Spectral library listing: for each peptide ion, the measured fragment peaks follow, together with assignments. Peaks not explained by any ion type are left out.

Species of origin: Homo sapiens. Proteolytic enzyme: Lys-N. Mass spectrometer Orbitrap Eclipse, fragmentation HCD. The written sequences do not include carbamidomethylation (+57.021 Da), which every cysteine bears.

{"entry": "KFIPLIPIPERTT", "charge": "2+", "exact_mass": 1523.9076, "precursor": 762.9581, "ions": [
  {"mz": 1136.664, "intensity": 1.00, "annotation": "y10+"},
  {"mz": 813.443, "intensity": 0.63, "annotation": "y7+"},
  {"mz": 389.253, "intensity": 0.23, "annotation": "b3+"},
  {"mz": 371.244, "intensity": 0.13, "annotation": "b3-H2O+"},
  {"mz": 211.144, "intensity": 0.13, "annotation": "int IP"},
  {"mz": 120.080, "intensity": 0.12, "annotation": "immonium F"},
  {"mz": 1249.772, "intensity": 0.09, "annotation": "y11+"},
  {"mz": 712.476, "intensity": 0.08, "annotation": "b6+"},
  {"mz": 324.226, "intensity": 0.08, "annotation": "int IPL"},
  {"mz": 276.170, "intensity": 0.07, "annotation": "b2+"},
  {"mz": 603.312, "intensity": 0.06, "annotation": "y5+"},
  {"mz": 926.524, "intensity": 0.06, "annotation": "y8+"},
  {"mz": 1039.610, "intensity": 0.06, "annotation": "y9+"},
  {"mz": 599.395, "intensity": 0.05, "annotation": "b5+"},
  {"mz": 183.149, "intensity": 0.05, "annotation": "int IP-CO"},
  {"mz": 361.260, "intensity": 0.05, "annotation": "a3+"},
  {"mz": 1396.828, "intensity": 0.04, "annotation": "y12+"},
  {"mz": 258.159, "intensity": 0.03, "annotation": "b2-H2O+"},
  {"mz": 372.233, "intensity": 0.03, "annotation": "b3-NH3+"},
  {"mz": 796.418, "intensity": 0.03, "annotation": "y7-NH3+"},
  {"mz": 377.210, "intensity": 0.02, "annotation": "y3+"},
  {"mz": 586.286, "intensity": 0.02, "annotation": "y5-NH3+"}
]}
Posterior probability: 99%

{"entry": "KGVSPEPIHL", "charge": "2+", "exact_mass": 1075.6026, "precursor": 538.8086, "ions": [
  {"mz": 808.452, "intensity": 1.00, "annotation": "b8+"},
  {"mz": 269.160, "intensity": 0.72, "annotation": "y2+"},
  {"mz": 948.512, "intensity": 0.34, "annotation": "y9+"},
  {"mz": 792.420, "intensity": 0.30, "annotation": "y7+"},
  {"mz": 705.394, "intensity": 0.30, "annotation": "y6+"},
  {"mz": 479.298, "intensity": 0.29, "annotation": "y4+"},
  {"mz": 780.454, "intensity": 0.26, "annotation": "a8+"},
  {"mz": 598.318, "intensity": 0.26, "annotation": "b6+"},
  {"mz": 473.259, "intensity": 0.21, "annotation": "b9++"},
  {"mz": 251.149, "intensity": 0.13, "annotation": "y2-H2O+"},
  {"mz": 372.222, "intensity": 0.12, "annotation": "b4+"},
  {"mz": 183.149, "intensity": 0.11, "annotation": "int PI-CO"},
  {"mz": 285.190, "intensity": 0.10, "annotation": "b3+"},
  {"mz": 227.103, "intensity": 0.10, "annotation": "int PE"},
  {"mz": 891.489, "intensity": 0.09, "annotation": "y8+"},
  {"mz": 354.212, "intensity": 0.08, "annotation": "b4-H2O+"},
  {"mz": 267.182, "intensity": 0.08, "annotation": "b3-H2O+"},
  {"mz": 186.124, "intensity": 0.08, "annotation": "b2+"},
  {"mz": 530.297, "intensity": 0.08, "annotation": "prec-NH3++"},
  {"mz": 257.196, "intensity": 0.06, "annotation": "a3+"},
  {"mz": 169.096, "intensity": 0.05, "annotation": "b2-NH3+"},
  {"mz": 437.239, "intensity": 0.05, "annotation": "y8-H2O++"},
  {"mz": 244.126, "intensity": 0.05, "annotation": "int GVS"},
  {"mz": 791.426, "intensity": 0.05, "annotation": "b8-NH3+"},
  {"mz": 695.371, "intensity": 0.04, "annotation": "b7+"},
  {"mz": 590.330, "intensity": 0.04, "annotation": "y5-H2O+"},
  {"mz": 211.144, "intensity": 0.04, "annotation": "int PI"}
]}
Posterior probability: 99%

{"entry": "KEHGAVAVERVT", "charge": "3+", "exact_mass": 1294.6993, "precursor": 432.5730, "ions": [
  {"mz": 674.380, "intensity": 1.00, "annotation": "y6+"},
  {"mz": 603.344, "intensity": 0.89, "annotation": "y5+"},
  {"mz": 504.275, "intensity": 0.73, "annotation": "y4+"},
  {"mz": 523.261, "intensity": 0.36, "annotation": "b5+"},
  {"mz": 262.134, "intensity": 0.25, "annotation": "b5++"},
  {"mz": 143.118, "intensity": 0.17, "annotation": "int AV-CO"},
  {"mz": 506.237, "intensity": 0.16, "annotation": "b5-NH3+"},
  {"mz": 622.329, "intensity": 0.16, "annotation": "b6+"},
  {"mz": 773.454, "intensity": 0.15, "annotation": "y7+"},
  {"mz": 375.233, "intensity": 0.15, "annotation": "y3+"},
  {"mz": 693.365, "intensity": 0.14, "annotation": "b7+"},
  {"mz": 311.669, "intensity": 0.13, "annotation": "b6++"},
  {"mz": 347.186, "intensity": 0.11, "annotation": "b7++"},
  {"mz": 456.253, "intensity": 0.08, "annotation": "int AVER"},
  {"mz": 171.112, "intensity": 0.07, "annotation": "int AV"},
  {"mz": 395.166, "intensity": 0.06, "annotation": "int EHGA"},
  {"mz": 266.123, "intensity": 0.06, "annotation": "int HGA"},
  {"mz": 452.225, "intensity": 0.06, "annotation": "b4+"},
  {"mz": 198.106, "intensity": 0.06, "annotation": "b3++"},
  {"mz": 253.618, "intensity": 0.05, "annotation": "b5-NH3++"},
  {"mz": 385.218, "intensity": 0.05, "annotation": "int VER"}
]}
Posterior probability: 99%